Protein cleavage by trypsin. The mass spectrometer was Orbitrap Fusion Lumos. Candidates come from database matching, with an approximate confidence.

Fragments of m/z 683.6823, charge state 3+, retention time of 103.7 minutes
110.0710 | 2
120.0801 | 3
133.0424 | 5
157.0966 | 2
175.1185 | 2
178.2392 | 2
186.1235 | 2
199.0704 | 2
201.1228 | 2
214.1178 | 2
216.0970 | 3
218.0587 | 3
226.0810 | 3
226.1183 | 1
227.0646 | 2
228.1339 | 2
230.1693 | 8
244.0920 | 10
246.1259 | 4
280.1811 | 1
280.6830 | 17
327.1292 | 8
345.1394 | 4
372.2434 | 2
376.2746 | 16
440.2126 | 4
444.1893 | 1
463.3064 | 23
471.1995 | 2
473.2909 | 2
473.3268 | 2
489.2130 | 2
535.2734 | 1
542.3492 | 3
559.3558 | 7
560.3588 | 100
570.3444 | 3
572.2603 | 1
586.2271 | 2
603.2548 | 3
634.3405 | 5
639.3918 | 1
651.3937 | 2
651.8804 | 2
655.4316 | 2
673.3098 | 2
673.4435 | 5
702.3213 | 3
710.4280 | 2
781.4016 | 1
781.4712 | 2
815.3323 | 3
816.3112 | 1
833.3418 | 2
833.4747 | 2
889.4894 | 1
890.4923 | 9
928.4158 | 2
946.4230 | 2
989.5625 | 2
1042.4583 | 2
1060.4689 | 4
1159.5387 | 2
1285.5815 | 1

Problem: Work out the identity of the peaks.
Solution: imm C(cam) at 133.0424 | int. VG at 157.0966 | int. NV-CO at 186.1235 | int. NV at 214.1178 | a2 at 216.0970 | int. GC[Carbamidomethyl] at 218.0587 | b2-H2O at 226.0810 | b2-NH3 at 227.0646 | int. LN at 228.1339 | intact tag at 230.1693 | b2 at 244.0920 | y3++ at 280.6830 | b3-H2O at 327.1292 | b3 at 345.1394 | y1 at 376.2746 | b4-H2O at 440.2126 | y2 at 463.3064 | int. TC[Carbamidomethyl]LN at 489.2130 | y3-H2O at 542.3492 | y3 at 560.3588 | b6 at 572.2603 | y4-H2O at 655.4316 | b7 at 673.3098 | y4 at 673.4435 | b8-H2O at 815.3323 | b8-NH3 at 816.3112 | b8 at 833.3418 | y5 at 833.4747 | y6 at 890.4923 | b9-H2O at 928.4158 | b9 at 946.4230 | y7 at 989.5625 | b10-H2O at 1042.4583 | b10 at 1060.4689 | b11 at 1159.5387

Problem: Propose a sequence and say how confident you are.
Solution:
1. NETLGGTC[Carbamidomethyl]LNVGC[Carbamidomethyl]IPSK[TMT6plex] (very strong)

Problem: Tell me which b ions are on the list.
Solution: b2, b3, b6, b7, b8, b9, b10 and b11.